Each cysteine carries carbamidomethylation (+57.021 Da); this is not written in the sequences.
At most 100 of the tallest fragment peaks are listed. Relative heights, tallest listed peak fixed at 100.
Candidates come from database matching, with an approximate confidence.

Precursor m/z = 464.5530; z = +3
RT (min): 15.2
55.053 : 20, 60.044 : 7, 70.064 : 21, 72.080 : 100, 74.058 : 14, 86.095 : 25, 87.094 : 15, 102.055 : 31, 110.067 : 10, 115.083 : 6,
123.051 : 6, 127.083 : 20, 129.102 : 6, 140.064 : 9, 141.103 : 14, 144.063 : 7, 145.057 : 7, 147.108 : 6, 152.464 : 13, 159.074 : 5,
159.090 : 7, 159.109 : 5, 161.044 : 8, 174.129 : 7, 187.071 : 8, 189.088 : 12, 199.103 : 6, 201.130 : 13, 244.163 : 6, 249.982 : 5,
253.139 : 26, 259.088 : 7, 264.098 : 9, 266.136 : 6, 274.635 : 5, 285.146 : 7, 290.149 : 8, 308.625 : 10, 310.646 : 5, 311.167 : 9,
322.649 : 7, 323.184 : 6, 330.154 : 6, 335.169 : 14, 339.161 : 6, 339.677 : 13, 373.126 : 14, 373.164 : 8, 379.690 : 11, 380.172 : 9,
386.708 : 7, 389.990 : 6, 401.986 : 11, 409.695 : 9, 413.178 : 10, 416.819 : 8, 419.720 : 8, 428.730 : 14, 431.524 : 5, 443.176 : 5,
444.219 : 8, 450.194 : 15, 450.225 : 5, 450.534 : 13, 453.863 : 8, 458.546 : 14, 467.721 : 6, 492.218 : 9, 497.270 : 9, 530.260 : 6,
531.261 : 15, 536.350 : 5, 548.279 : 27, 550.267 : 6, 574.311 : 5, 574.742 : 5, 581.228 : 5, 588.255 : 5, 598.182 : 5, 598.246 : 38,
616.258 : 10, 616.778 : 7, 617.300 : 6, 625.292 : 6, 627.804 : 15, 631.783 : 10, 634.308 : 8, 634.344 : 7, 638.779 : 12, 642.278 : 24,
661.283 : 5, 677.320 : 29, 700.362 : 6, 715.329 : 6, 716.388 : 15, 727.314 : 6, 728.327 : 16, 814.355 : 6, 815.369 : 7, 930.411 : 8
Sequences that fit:
1) VGEEGGSVESK[Carbamyl]DR 35%
Assigned peaks: 60.044 is S immonium, 72.080 is V immonium, 102.055 is E immonium, 129.102 is a2, 290.149 is y2, 330.154 is y5-H2O++, 339.161 is y5++, 379.690 is y6-H2O++, 444.219 is y3-NH3, 458.546 is precursor-H2O+++, 530.260 is y4-H2O, 531.261 is y4-NH3, 548.279 is y4, 598.246 is b7-H2O, 616.258 is b7, 677.320 is y5, 715.329 is b8

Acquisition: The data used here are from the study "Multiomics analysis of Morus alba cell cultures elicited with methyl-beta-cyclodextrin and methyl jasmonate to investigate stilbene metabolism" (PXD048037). The sample comes from Morus alba. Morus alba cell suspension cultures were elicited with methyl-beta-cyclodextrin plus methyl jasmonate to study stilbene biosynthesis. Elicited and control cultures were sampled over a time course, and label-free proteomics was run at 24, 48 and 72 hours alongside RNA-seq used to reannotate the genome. Conditions of this sample: material: suspension culture cells; extract: total protein, phenol extraction, tryptic digest. For digestion, trypsin was used. Spectra were acquired by CID fragmentation; the instrument was 6550 iFunnel Q-TOF LC/MS.